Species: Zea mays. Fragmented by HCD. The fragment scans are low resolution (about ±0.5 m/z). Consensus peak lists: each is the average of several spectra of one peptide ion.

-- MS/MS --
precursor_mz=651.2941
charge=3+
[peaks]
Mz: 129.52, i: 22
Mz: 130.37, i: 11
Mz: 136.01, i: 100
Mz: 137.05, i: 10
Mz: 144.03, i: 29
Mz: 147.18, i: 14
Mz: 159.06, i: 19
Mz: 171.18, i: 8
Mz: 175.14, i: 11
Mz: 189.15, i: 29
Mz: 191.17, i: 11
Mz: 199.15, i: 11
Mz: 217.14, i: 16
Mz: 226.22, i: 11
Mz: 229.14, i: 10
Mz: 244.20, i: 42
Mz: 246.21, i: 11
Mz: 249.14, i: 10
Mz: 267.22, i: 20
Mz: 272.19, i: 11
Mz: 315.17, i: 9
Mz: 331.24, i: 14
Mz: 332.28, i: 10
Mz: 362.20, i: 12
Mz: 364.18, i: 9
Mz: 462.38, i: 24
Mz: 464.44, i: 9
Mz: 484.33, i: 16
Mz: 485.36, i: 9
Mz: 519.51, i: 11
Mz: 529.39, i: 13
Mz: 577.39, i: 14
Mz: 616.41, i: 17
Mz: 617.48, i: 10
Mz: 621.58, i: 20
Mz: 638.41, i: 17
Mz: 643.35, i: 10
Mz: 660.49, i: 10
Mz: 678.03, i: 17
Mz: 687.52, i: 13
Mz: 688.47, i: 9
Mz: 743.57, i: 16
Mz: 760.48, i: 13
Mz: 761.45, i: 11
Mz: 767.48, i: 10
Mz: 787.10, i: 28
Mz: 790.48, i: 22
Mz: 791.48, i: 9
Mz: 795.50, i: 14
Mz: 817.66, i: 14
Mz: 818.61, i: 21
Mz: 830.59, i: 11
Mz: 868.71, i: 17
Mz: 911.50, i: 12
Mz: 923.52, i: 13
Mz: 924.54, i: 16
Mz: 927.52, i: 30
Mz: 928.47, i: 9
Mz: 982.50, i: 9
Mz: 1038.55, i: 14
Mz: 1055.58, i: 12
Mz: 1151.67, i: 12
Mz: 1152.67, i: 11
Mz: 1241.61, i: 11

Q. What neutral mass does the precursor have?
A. Mass (neutral) 1950.860 Da, computed as (m/z − 1.00728) × 3.

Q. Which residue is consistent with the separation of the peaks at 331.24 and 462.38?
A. The gap equals 131.14 and corresponds to methionine (M), which has a residue mass of 131.04.

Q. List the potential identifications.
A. DTYSMLWQHNVDMSPK (99%)

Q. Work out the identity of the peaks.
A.
| m/z | ion |
|---|---|
| 147.18 | y1 |
| 244.20 | y2 |
| 331.24 | y3 |
| 462.38 | y4 |
| 577.39 | y5 |
| 790.48 | y7 |
| 927.52 | y8 |
| 464.44 | y8^2 |
| 1055.58 | y9 |
| 1241.61 | y10 |
| 621.58 | y10^2 |
| 678.03 | y11^2 |
| 743.57 | y12^2 |
| 787.10 | y13^2 |
| 868.71 | y14^2 |
| 217.14 | b2 |
| 226.22 | y2-H2O |
| 1038.55 | y9-NH3 |
| 199.15 | b2-H2O |
| 362.20 | b3-H2O |
| 189.15 | a2 |
| 136.01 | imm Y |
| 159.06 | imm W |
| 791.48 | y7+i |
| 928.47 | y8+i |

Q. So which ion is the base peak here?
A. m/z: 136.01 | Ion: imm Y | Description: the immonium ion of tyrosine